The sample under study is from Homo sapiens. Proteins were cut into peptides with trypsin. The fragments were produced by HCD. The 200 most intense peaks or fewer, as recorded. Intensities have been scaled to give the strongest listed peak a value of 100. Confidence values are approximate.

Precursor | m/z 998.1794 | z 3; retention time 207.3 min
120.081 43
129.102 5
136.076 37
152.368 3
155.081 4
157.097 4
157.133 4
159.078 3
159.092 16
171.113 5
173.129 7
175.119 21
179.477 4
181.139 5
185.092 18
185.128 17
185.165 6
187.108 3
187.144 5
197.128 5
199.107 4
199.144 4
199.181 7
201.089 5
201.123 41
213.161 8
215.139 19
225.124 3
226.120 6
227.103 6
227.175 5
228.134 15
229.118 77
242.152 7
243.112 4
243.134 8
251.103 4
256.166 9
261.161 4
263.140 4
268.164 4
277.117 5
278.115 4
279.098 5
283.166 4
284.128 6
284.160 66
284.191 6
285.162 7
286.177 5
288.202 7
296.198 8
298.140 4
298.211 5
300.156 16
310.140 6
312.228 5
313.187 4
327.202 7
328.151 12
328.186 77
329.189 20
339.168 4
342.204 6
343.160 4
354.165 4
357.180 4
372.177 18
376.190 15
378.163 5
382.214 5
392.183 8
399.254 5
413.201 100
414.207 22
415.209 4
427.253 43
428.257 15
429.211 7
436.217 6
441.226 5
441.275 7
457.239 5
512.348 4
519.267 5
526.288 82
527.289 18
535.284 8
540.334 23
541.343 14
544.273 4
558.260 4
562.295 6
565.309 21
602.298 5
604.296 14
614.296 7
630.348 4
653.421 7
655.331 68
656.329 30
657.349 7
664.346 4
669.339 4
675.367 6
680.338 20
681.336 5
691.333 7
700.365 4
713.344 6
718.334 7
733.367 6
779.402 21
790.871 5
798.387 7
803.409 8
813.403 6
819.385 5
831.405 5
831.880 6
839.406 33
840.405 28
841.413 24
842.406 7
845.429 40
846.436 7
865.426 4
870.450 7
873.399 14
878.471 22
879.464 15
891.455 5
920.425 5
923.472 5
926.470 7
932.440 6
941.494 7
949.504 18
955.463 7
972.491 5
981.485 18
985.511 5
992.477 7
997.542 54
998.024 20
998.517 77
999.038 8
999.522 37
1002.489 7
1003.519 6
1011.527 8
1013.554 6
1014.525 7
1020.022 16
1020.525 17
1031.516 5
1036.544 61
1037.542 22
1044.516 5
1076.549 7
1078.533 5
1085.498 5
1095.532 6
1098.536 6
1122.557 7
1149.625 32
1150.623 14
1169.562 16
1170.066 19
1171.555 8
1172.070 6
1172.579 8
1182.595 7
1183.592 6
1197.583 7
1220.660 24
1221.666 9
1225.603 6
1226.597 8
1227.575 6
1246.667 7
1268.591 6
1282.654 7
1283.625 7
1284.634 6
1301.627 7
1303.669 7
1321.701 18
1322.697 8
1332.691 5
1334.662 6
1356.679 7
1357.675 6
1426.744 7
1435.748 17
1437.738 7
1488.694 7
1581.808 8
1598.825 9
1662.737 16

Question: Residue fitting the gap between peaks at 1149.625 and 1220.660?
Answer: The match is alanine (A): gap 71.035, residue mass 71.037.

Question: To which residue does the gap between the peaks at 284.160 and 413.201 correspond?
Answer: The distance between the peaks is 129.041, which fits the residue mass of glutamate (E), 129.043.

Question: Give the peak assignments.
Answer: 175.119 = y1 +R; 288.202 = y2 +I; 565.309 = y4 +NY; 680.338 = y5 +D; 779.402 = y6 +V; 878.471 = y7 +V; 949.504 = y8 +A; 1036.544 = y9 +S; 1149.625 = y10 +I; 1220.660 = y11 +A; 1321.701 = y12 +T; 1435.748 = y13 +N; 1598.825 = y14 +Y; 1020.022 = y18++; 185.092 = b2 +(ac)-AA; 284.160 = b3 +V; 413.201 = b4 +E; 526.288 = b5 +L; 655.331 = b6 +E; 1225.603 = y21-NH3++; 157.097 = a2; 256.166 = a3; 157.133 = int AI-CO; 171.113 = int AV; 173.129 = int IS-CO; 185.128 = int AI; 187.144 = int TL-CO; 197.128 = int TL-H2O; 199.107 = int PE-CO; 199.144 = int VV; 201.123 = int IS; 215.139 = int TL; 225.124 = int EL-H2O; 227.103 = int PE; 229.118 = int VE; 243.134 = int EL; 268.164 = int TAI-H2O; 278.115 = int YN; 286.177 = int TAI; 300.156 = int AVE; 310.140 = int PET-H2O; 328.151 = int PET; 342.204 = int VEL; 354.165 = int ELE-H2O; 372.177 = int ELE; 429.211 = int LEW; 604.296 = int PETLY; 718.334 = int PETLYN; 136.076 = imm. Y; 159.092 = imm. W; 285.162 = b3 13C; 414.207 = b4 13C; 415.209 = b4 13C2; 527.289 = b5 13C; 656.329 = b6 13C; 681.336 = y5 13C; 1020.525 = y18++ 13C; 1037.542 = y9 13C; 1150.623 = y10 13C; 1221.666 = y11 13C; 1322.697 = y12 13C

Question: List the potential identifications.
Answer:
1. (ac)-AAVELEWIPETLYNTAISAVVDNYIR	near certain

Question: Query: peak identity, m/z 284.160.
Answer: m/z 284.160 represents b3, namely the first 3 residues (AAV), charge 1+.

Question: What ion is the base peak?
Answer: The peak at m/z 413.201 comes from b4, that is, the first 4 residues (AAVE), charge 1+.

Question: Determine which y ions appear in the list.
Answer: y1, y2, y4, y5, y6, y7, y8, y9, y10, y11, y12, y13, y14 and y18.

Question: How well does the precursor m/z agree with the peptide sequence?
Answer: Theoretical m/z = 998.1816, thus error = -2.2 ppm.